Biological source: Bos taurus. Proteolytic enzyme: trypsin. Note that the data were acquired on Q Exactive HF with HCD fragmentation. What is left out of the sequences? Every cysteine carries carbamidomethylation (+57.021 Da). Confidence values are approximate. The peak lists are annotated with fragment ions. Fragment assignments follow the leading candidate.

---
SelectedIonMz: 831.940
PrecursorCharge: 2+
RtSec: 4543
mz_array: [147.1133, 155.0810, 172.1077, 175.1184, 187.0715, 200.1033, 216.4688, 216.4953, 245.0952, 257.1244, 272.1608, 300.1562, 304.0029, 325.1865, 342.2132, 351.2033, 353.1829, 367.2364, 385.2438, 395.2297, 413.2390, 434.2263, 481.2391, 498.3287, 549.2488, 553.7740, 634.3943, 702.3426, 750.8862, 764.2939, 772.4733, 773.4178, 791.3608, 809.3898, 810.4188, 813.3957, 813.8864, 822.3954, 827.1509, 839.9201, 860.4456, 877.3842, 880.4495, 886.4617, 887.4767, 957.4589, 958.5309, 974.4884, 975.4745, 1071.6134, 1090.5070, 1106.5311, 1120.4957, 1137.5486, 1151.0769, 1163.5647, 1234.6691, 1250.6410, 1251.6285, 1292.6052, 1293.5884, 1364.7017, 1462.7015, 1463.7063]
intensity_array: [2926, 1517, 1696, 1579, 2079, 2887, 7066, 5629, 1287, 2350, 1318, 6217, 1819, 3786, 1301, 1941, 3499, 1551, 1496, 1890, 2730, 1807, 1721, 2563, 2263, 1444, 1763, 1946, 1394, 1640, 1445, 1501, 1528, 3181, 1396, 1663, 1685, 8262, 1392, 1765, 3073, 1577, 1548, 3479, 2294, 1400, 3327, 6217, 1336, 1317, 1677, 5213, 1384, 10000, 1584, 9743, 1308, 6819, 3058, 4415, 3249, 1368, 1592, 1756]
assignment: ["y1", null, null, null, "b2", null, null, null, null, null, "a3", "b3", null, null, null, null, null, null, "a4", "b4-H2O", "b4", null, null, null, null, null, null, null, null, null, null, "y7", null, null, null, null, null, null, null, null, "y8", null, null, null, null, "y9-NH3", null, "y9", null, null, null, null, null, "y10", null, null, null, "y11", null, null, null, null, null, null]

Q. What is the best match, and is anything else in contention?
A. EGLLLYNSENNVGLK
P(correct): 99%